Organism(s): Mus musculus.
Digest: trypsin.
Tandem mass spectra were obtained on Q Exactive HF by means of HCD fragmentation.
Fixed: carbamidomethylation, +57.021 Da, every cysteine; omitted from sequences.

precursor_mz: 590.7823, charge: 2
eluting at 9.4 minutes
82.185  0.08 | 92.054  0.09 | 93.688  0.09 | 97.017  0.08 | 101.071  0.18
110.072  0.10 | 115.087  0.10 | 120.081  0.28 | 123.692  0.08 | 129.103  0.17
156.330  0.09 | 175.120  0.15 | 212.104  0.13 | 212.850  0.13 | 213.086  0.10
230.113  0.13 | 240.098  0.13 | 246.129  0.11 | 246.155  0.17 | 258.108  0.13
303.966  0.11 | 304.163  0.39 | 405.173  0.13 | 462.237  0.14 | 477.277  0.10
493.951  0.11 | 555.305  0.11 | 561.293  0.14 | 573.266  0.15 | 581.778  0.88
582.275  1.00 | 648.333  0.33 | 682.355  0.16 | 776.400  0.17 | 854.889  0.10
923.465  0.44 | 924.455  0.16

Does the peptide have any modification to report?
Negative.

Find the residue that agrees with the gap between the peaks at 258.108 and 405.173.
For a gap of 147.065, the match is phenylalanine (F), with residue mass 147.068.

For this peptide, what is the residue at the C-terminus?
Residue: arginine (R).

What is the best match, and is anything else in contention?
QEFQSKEER
Match probability: 99%

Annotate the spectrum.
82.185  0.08 [?] | 92.054  0.09 [?] | 93.688  0.09 [?] | 97.017  0.08 [?] | 101.071  0.18 [a1]
110.072  0.10 [?] | 115.087  0.10 [?] | 120.081  0.28 [imm(F)] | 123.692  0.08 [?] | 129.103  0.17 [?]
156.330  0.09 [?] | 175.120  0.15 [y1] | 212.104  0.13 [?] | 212.850  0.13 [?] | 213.086  0.10 [?]
230.113  0.13 [a2] | 240.098  0.13 [b2-H2O] | 246.129  0.11 [?] | 246.155  0.17 [?] | 258.108  0.13 [b2]
303.966  0.11 [?] | 304.163  0.39 [y2] | 405.173  0.13 [b3] | 462.237  0.14 [y7++] | 477.277  0.10 [?]
493.951  0.11 [?] | 555.305  0.11 [?] | 561.293  0.14 [y4] | 573.266  0.15 [?] | 581.778  0.88 [precursor-H2O++]
582.275  1.00 [precursor-NH3++] | 648.333  0.33 [y5] | 682.355  0.16 [?] | 776.400  0.17 [y6] | 854.889  0.10 [?]
923.465  0.44 [y7] | 924.455  0.16 [?]

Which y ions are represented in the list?
y1, y2, y4, y5, y6 and y7.

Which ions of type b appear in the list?
b2 and b3.